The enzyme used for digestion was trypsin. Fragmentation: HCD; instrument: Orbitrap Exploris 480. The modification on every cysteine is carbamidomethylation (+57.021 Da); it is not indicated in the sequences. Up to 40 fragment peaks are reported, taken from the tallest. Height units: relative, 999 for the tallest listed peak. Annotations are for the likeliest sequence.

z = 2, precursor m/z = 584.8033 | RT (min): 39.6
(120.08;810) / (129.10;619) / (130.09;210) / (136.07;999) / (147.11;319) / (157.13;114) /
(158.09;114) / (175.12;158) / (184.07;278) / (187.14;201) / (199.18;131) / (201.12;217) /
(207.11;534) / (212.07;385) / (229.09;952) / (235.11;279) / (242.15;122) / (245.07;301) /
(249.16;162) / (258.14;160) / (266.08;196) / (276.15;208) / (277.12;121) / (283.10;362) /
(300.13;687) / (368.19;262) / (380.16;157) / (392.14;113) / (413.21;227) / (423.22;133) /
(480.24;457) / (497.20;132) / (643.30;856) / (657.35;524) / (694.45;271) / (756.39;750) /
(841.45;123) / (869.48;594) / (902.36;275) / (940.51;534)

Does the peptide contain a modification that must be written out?
Negative.

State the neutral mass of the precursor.
The neutral mass is 1167.592 Da, from (m/z − 1.00728) × 2.

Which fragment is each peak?
147.11 -> y1+, 276.15 -> y2+, 423.22 -> y3+, 480.24 -> y4+, 643.30 -> y5+, 756.39 -> y6+, 869.48 -> y7+, 940.51 -> y8+, 229.09 -> b2+, 300.13 -> b3+, 413.21 -> b4+, 129.10 -> y1-H2O+, 130.09 -> y1-NH3+, 258.14 -> y2-H2O+, 212.07 -> b2-NH3+, 283.10 -> b3-NH3+, 277.12 -> int. FE, 497.20 -> int. YGFE, 120.08 -> Imm-F, 136.07 -> Imm-Y

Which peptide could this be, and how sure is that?
NNALIYGFEK (confidence 0.99)

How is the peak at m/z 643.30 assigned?
The peak at m/z 643.30 belongs to y5+, i.e. the last 5 residues (YGFEK), charge 1+.

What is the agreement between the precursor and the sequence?
The deviation from the calculated m/z of 584.8035 is -0.3 ppm.